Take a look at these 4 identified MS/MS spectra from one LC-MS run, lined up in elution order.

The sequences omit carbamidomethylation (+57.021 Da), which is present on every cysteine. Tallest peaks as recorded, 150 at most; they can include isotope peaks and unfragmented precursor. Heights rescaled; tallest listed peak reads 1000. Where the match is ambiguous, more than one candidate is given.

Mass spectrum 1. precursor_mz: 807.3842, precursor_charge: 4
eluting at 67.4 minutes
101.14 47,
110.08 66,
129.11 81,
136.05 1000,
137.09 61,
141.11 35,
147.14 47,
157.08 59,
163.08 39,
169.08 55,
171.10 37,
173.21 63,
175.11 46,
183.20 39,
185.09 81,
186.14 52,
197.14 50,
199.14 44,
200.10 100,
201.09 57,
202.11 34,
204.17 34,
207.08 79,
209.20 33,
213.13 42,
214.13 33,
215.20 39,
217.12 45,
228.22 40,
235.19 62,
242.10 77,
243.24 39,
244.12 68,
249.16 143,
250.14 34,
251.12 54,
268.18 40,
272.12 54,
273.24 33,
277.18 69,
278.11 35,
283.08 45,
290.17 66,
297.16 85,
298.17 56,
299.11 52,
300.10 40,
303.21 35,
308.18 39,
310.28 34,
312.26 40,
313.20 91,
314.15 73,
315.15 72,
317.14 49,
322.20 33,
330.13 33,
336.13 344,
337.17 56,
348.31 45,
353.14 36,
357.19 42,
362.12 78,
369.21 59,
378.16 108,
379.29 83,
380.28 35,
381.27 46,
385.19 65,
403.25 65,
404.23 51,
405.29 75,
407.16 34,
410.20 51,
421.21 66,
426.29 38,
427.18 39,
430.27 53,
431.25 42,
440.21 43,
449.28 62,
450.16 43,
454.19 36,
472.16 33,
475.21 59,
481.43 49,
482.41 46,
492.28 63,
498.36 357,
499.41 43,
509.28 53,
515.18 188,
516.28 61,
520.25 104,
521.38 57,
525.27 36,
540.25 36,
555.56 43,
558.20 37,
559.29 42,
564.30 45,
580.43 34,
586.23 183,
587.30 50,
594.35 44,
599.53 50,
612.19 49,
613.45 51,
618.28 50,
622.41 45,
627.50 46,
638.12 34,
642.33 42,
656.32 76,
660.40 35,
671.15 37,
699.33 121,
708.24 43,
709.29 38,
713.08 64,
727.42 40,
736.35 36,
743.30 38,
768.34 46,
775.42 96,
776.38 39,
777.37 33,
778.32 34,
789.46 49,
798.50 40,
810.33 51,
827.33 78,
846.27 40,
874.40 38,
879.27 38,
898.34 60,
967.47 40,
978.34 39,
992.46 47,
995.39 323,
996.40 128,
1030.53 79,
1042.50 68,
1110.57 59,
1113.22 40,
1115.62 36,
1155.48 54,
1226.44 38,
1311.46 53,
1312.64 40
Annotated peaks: 147.14 [y1+ +K]; 378.16 [y3+ +CA]; 515.18 [y4+ +H]; 586.23 [y5+ +A]; 699.33 [y6+ +L]; 827.33 [y7+ +Q]; 898.34 [y8+ +A]; 995.39 [y9+ +P]; 498.36 [y9++]; 1110.57 [y10+ +D]; 336.13 [b3+ +GDY]; 520.25 [b5+ +LA]; 129.11 [y1-H2O+]; 200.10 [y2-H2O+]; 110.08 [immonium H]; 136.05 [immonium Y]; 516.28 [y4+ isotope]; 587.30 [y5+ isotope]; 996.40 [y9+ isotope]
Peptide: GDYLAYSEEEHPVALQLGGSDPAQLAHCAK (99%)

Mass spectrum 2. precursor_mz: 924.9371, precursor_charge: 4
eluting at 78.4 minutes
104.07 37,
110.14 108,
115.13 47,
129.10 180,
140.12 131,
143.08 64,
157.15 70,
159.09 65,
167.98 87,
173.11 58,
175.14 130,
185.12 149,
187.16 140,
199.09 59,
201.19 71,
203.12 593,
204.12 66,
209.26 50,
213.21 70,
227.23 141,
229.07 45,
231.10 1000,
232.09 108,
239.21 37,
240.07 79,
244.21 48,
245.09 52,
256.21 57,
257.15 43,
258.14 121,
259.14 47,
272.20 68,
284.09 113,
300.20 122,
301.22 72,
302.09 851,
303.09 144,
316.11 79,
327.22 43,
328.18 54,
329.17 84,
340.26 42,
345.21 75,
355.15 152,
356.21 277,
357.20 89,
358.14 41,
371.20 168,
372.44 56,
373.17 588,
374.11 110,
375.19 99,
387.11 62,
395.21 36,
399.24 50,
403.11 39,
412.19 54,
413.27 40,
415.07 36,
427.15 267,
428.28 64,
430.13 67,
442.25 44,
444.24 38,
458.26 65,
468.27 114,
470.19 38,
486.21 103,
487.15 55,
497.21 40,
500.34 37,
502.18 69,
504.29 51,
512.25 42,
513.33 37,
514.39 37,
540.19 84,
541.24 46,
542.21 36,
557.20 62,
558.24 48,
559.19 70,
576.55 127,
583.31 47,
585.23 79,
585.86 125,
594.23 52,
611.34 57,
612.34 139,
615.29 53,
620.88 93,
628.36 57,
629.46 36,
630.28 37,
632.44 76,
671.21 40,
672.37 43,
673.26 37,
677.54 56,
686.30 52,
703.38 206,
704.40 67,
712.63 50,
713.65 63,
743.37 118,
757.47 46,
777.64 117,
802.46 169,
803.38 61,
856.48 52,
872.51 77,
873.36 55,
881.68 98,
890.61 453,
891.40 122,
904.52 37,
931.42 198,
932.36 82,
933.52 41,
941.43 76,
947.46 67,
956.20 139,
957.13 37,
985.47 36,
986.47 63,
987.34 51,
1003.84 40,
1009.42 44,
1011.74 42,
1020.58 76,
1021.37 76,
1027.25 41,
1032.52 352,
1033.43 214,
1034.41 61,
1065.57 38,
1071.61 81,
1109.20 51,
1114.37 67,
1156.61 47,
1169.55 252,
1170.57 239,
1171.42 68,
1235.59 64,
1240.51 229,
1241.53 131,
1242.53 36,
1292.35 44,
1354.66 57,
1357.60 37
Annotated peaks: 175.14 [y1+ +R]; 375.19 [y3+ +SI]; 504.29 [y4+ +E]; 703.38 [y6+ +AQ]; 802.46 [y7+ +V]; 931.42 [y8+ +E]; 1032.52 [y9+ +T]; 1169.55 [y10+ +H]; 1240.51 [y11+ +A]; 620.88 [y11++]; 777.64 [y14++ +EAI]; 890.61 [y16++ +PE]; 956.20 [y17++ +M]; 231.10 [b2+ +TE]; 302.09 [b3+ +A]; 373.17 [b4+ +A]; 187.16 [b4++]; 486.21 [b5+ +I]; 672.37 [b7+ +DA]; 743.37 [b8+ +A]; 1357.60 [b13+]; 284.09 [b3-H2O+]; 355.15 [b4-H2O+]; 468.27 [b5-H2O+]; 583.31 [b6-H2O+]; 203.12 [a2+]; 104.07 [immonium M]; 110.14 [immonium H]; 374.11 [b4+ isotope]; 704.40 [y6+ isotope]; 803.38 [y7+ isotope]; 932.36 [y8+ isotope]; 1033.43 [y9+ isotope]; 1241.53 [y11+ isotope]
Peptide: TEAAIDAADEKIENGEEMPEEAIAHTEVAQESIR (99%)

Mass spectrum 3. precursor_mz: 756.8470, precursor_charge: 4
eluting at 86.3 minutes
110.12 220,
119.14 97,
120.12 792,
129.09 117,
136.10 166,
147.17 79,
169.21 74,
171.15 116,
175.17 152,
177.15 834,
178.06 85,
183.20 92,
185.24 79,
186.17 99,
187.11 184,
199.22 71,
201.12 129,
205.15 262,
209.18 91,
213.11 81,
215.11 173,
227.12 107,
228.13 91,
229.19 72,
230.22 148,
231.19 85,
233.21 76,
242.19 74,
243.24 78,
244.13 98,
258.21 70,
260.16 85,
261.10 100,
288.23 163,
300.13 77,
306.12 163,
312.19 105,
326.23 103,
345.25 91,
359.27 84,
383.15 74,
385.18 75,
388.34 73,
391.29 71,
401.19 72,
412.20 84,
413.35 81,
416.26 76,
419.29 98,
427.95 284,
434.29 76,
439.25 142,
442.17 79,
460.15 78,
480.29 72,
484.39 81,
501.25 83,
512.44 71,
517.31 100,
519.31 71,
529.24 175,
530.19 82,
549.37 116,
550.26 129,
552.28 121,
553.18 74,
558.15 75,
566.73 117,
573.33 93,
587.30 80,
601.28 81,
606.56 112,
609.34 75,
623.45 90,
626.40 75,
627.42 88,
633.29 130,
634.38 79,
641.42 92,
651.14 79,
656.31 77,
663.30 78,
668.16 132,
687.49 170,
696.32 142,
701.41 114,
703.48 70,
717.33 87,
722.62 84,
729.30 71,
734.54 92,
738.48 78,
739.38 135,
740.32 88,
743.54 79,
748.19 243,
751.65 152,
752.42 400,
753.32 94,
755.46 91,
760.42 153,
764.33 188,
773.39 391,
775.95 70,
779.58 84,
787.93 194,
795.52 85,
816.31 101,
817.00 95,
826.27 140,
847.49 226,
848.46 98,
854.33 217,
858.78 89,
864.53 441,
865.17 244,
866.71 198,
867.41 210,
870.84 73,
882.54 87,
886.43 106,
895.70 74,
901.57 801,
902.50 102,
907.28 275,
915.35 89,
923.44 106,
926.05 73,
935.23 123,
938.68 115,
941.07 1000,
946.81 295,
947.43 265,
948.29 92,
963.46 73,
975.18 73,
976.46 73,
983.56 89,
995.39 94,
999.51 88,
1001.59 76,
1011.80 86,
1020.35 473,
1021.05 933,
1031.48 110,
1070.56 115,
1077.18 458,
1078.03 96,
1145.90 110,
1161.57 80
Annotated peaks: 175.17 [y1+ +R]; 288.23 [y2+ +I]; 519.31 [y4+ +AC]; 633.29 [y5+ +N]; 976.46 [y8+ +DEV]; 816.31 [y13++]; 1020.35 [y16++ +FCT]; 1077.18 [y17++ +I]; 864.53 [y21+++]; 941.07 [y23+++ +TQ]; 205.15 [b2+ +GF]; 306.12 [b3+ +T]; 434.29 [b4+ +Q]; 549.37 [b5+ +D]; 187.11 [b2-H2O+]; 416.26 [b4-H2O+]; 717.33 [b7-H2O+]; 177.15 [a2+]; 566.73 [b10++ or y9++]; 826.27 [b14++ or y20+++]; 946.81 [b16++ or y15++]; 110.12 [immonium H]; 120.12 [immonium F]
Peptide: GFTQDDAHIFCTEEQIRDEVNACIR (99%)

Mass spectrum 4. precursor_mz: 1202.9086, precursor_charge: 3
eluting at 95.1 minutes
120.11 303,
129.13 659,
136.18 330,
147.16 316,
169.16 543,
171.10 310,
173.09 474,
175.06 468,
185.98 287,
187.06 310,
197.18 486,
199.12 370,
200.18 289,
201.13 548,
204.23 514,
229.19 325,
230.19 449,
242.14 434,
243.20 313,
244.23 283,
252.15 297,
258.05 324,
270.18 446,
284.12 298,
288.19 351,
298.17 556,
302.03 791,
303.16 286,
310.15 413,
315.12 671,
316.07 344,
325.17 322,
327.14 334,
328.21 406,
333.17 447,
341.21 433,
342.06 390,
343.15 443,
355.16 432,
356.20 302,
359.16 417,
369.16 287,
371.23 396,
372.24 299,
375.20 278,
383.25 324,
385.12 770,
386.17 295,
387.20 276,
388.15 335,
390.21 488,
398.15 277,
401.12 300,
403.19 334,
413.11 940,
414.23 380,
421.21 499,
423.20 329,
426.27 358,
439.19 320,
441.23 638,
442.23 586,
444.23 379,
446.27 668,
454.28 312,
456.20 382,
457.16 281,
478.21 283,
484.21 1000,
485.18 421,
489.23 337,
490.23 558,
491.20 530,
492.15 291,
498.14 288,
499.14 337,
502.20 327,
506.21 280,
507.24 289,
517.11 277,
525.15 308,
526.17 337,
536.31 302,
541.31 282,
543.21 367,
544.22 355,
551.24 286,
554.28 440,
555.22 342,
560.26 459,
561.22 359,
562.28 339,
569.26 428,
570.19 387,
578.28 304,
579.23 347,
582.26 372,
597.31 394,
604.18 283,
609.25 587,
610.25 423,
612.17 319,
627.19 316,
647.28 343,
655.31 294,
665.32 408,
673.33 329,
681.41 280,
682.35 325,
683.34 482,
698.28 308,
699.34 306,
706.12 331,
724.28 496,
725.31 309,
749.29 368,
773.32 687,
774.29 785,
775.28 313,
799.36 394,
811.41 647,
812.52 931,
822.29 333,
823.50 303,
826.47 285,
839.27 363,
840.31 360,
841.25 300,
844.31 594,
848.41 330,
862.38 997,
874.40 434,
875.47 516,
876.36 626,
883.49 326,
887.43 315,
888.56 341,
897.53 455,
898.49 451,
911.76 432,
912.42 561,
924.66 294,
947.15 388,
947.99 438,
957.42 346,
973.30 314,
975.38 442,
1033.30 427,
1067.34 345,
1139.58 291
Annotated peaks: 147.16 [y1+ +K]; 204.23 [y2+ +G]; 333.17 [y3+ +E]; 446.27 [y4+ +L]; 609.25 [y5+ +Y]; 724.28 [y6+ +D]; 839.27 [y7+ +D]; 197.18 [b2+ +VP]; 298.17 [b3+ +T]; 369.16 [b4+ +A]; 484.21 [b5+ +D]; 597.31 [b6+ +L]; 947.15 [b18++]; 169.16 [a2+]; 270.18 [a3+]; 136.18 [immonium Y]; 485.18 [b5+ isotope]
Peptide: VPTADLEDDRPSLPDEAALGVTYDNIDDYLEGK (90%)

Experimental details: The origin of the sample is Salmonella phage SPN3US. Sample details: material: cells; medium: M9CA medium with glucose. Proteolytic enzyme: trypsin. Spectrometer: Orbitrap Fusion Lumos. Fragment m/z values are accurate only to about 0.5.